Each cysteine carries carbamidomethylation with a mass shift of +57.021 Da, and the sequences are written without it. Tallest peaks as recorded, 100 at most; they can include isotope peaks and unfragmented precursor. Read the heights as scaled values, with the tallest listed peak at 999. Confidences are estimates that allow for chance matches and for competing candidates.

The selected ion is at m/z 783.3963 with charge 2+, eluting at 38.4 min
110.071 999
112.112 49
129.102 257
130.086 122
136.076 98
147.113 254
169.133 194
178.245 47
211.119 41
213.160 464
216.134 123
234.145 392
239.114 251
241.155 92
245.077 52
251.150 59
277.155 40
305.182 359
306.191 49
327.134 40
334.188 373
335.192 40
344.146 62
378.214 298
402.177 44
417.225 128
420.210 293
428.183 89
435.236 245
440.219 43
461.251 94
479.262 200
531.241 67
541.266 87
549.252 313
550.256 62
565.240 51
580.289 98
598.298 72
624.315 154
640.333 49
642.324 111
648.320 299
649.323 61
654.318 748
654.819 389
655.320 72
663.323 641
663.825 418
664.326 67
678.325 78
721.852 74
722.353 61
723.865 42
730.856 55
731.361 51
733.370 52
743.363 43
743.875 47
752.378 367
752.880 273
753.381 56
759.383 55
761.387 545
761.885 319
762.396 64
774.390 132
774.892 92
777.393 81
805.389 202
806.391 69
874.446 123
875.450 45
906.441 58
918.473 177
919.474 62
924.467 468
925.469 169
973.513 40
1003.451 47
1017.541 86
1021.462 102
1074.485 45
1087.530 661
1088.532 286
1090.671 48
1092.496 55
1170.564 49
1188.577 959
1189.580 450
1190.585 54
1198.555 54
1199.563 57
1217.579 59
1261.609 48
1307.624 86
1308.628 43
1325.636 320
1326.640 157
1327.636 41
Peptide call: (+26.02)-TLHTYYLVEDASK
Posterior probability: 0.75
Competing matches: nothing close
Neutral mass: 1564.778 Da
Peaks accounted for: 110.071 imm(H) | 129.102 y1-H2O | 130.086 y1-NH3 | 136.076 imm(Y) | 147.113 y1 | 211.119 int HT-CO | 213.160 a2 | 216.134 y2-H2O | 234.145 y2 | 239.114 int HT | 241.155 b2 | 245.077 int ED | 251.150 int LH | 277.155 int YL | 305.182 y3 | 327.134 int YY | 344.146 int VED | 378.214 b3 | 402.177 int HTY | 420.210 y4 | 428.183 int TYY | 440.219 int YYL | 461.251 b4-H2O | 479.262 b4 | 531.241 y5-H2O | 541.266 int TYYL | 549.252 y5 | 550.256 y5 iso1 | 565.240 int HTYY | 624.315 b5-H2O | 642.324 b5 | 648.320 y6 | 649.323 y6 iso1 | 654.318 y11-H2O^2 | 654.819 y11-H2O^2 iso1 | 655.320 y11-H2O^2 iso2 | 663.323 y11^2 | 663.825 y11^2 iso1 | 664.326 y11^2 iso2 | 774.390 p-H2O^2 | 774.892 p-H2O^2 iso1 | 777.393 a6 | 805.389 b6 | 806.391 b6 iso1 | 918.473 b7 | 919.474 b7 iso1 | 924.467 y8 | 925.469 y8 iso1 | 1017.541 b8 | 1087.530 y9 | 1088.532 y9 iso1 | 1170.564 y10-H2O | 1188.577 y10 | 1189.580 y10 iso1 | 1190.585 y10 iso2 | 1261.609 b10 | 1307.624 y11-H2O | 1308.628 y11-H2O iso1 | 1325.636 y11 | 1326.640 y11 iso1 | 1327.636 y11 iso2

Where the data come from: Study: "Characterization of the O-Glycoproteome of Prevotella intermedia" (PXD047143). Sampled organism(s): Prevotella intermedia ATCC 25611 = DSM 20706. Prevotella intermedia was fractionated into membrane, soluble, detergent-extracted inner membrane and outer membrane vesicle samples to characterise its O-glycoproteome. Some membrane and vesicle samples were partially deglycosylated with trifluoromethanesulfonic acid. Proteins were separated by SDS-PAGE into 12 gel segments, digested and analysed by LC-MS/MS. Recorded for this sample: strain: ATCC 25611. Cleavage enzyme: trypsin. Source instrument: Orbitrap Fusion Lumos.